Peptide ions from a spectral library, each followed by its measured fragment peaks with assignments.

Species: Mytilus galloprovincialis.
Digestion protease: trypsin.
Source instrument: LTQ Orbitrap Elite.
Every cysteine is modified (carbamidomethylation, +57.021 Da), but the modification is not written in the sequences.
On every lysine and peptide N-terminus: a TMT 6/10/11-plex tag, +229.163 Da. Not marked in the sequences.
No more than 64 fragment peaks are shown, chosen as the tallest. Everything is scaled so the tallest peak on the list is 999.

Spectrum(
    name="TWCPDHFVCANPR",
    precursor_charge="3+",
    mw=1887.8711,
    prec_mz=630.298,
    mz_array=np.array([110.071, 116.016, 120.080, 133.042, 159.092, 175.119, 177.065, 184.315, 213.086, 230.170, 253.241, 255.145, 255.261, 257.139, 259.274, 260.107, 272.171, 303.223, 304.139, 331.218, 346.118, 348.243, 350.146, 360.601, 369.189, 385.237, 443.499, 457.252, 489.302, 515.938, 517.297, 534.936, 586.317, 617.282, 640.672, 649.331, 653.530, 677.329, 716.349, 797.505, 817.419, 817.956, 863.420, 889.408, 1000.474, 1029.598, 1039.527, 1058.482, 1061.327, 1110.981, 1177.523, 1196.793, 1212.544, 1289.761, 1299.532, 1324.498, 1417.390, 1469.827, 1473.113, 1594.635, 1726.928, 1769.814, 1772.982, 3237.682]),
    intensity_array=np.array([999, 44, 88, 85, 71, 42, 40, 40, 57, 179, 167, 227, 222, 49, 318, 64, 134, 56, 66, 158, 50, 41, 57, 40, 55, 41, 45, 109, 72, 46, 189, 42, 69, 418, 39, 145, 40, 502, 709, 51, 77, 39, 595, 883, 238, 45, 42, 46, 42, 43, 39, 43, 177, 55, 48, 43, 47, 52, 50, 56, 63, 55, 63, 134]),
    annotation=["immonium H", "", "immonium F", "immonium C(cam)", "immonium W", "y1", "", "", "int. PD", "whole tag", "", "y2-17", "", "", "", "int. VC", "y2", "a1", "", "b1", "int. CAN", "", "int. PDH", "", "y3-17", "", "", "y4", "a2", "", "b2", "", "", "y5", "", "a3", "", "b3", "y6", "", "", "", "y7", "b5", "y8", "", "", "", "", "", "", "", "", "", "", "", "", "", "", "", "", "", "", ""]
)
How sure: 99%

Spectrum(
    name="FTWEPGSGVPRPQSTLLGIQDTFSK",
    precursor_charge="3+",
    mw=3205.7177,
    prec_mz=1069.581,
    mz_array=np.array([188.159, 230.170, 237.134, 248.180, 253.241, 255.261, 259.274, 319.364, 376.275, 377.239, 412.379, 429.085, 433.206, 450.292, 463.308, 466.020, 476.000, 478.285, 492.529, 499.961, 604.373, 636.369, 637.602, 655.267, 664.363, 669.858, 696.590, 711.423, 714.179, 738.138, 738.292, 743.233, 765.414, 786.115, 793.408, 826.449, 864.346, 904.745, 911.542, 915.023, 933.519, 954.507, 1011.925, 1054.423, 1091.532, 1113.974, 1124.615, 1131.251, 1190.595, 1405.495, 1420.268, 1423.567, 1450.127, 1548.295, 1550.798, 1572.822, 1623.415, 1661.053, 1703.885, 1746.161, 1770.264, 1802.176, 1905.179, 1938.187]),
    intensity_array=np.array([72, 786, 65, 87, 864, 992, 999, 98, 115, 146, 66, 63, 66, 79, 120, 61, 65, 353, 78, 92, 61, 121, 65, 71, 186, 64, 113, 344, 73, 75, 68, 62, 185, 81, 908, 86, 92, 80, 72, 73, 104, 208, 171, 81, 96, 95, 188, 82, 350, 91, 112, 82, 93, 94, 94, 100, 97, 118, 223, 108, 115, 125, 123, 113]),
    annotation=["", "whole tag", "", "", "", "", "", "", "y1", "b1", "", "", "", "a2", "y2", "", "", "b2", "", "", "", "a3", "", "", "b3", "", "", "y4", "", "", "", "", "a4", "", "b4", "y5", "", "", "", "", "", "y6", "", "", "b8", "", "y8", "", "b9", "", "", "", "", "", "", "", "", "", "", "", "", "", "", ""]
)
How sure: 99%

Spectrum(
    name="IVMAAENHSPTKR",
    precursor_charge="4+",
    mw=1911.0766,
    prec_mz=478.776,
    mz_array=np.array([102.054, 104.053, 110.071, 115.086, 120.081, 132.141, 136.076, 167.093, 175.119, 188.159, 225.098, 230.170, 235.082, 248.181, 252.108, 253.242, 257.255, 261.269, 315.259, 317.259, 330.271, 343.254, 351.312, 376.276, 409.259, 414.328, 442.323, 473.329, 506.309, 534.808, 545.369, 573.363, 587.323, 594.347, 616.402, 634.845, 644.400, 660.386, 662.392, 670.447, 713.451, 715.437, 730.475, 733.428, 736.435, 796.430, 797.426, 800.433, 816.483, 817.510, 844.477, 911.482, 913.498, 954.551, 958.524, 1023.498, 1039.521, 1094.533, 1110.551, 1111.564, 1113.568, 1117.691, 1182.594, 1274.822]),
    intensity_array=np.array([99, 183, 402, 34, 74, 49, 61, 41, 190, 41, 56, 694, 54, 97, 64, 649, 768, 999, 246, 35, 36, 584, 41, 116, 49, 99, 838, 53, 50, 32, 74, 627, 30, 53, 79, 53, 522, 35, 39, 44, 163, 292, 109, 39, 38, 37, 257, 102, 42, 170, 56, 33, 34, 116, 64, 32, 49, 35, 34, 41, 37, 41, 58, 58]),
    annotation=["immonium E", "immonium M", "immonium H", "", "", "", "", "", "y1", "", "int. HS", "whole tag", "", "", "int. NH", "", "", "", "a1", "", "", "b1", "", "", "y5^2", "a2", "b2", "", "", "y7^2", "a3", "b3", "", "", "y3-17", "y9^2", "b4", "", "", "", "y4-17", "b5", "y4", "", "", "", "", "", "a6", "y5", "b6", "", "", "", "b7", "", "", "", "", "", "", "", "", ""]
)
How sure: 99%